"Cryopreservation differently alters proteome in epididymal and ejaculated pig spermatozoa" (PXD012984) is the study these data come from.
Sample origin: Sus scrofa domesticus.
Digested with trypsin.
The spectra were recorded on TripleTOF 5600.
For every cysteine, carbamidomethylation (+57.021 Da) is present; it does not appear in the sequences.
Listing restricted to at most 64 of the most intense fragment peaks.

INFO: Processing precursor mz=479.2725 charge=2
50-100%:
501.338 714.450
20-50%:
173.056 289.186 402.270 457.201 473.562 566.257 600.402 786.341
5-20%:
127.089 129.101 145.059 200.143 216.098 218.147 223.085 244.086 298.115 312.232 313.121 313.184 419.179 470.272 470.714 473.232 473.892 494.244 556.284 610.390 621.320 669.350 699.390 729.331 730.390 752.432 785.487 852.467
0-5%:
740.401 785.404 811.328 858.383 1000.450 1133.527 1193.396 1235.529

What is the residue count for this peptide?
10 residues.

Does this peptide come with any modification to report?
None to report.

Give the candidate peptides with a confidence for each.
DGANVVIAAK
Probability correct: 99%

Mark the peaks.
* 714.450 = y7
* 501.338 = y5
* 600.402 = y6
* 457.201 = b5
* 173.056 = b2
* 289.186 = y3
* 402.270 = y4
* 785.487 = y8
* 470.272 = precursor-H2O++
* 218.147 = y2
* 145.059 = a2
* 313.184 = internal-NVV
* 669.350 = b7
* 129.101 = y1-H2O
* 216.098 = a3
* 740.401 = b8

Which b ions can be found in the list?
b2, b5, b7 and b8.

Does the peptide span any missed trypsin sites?
The peptide contains none.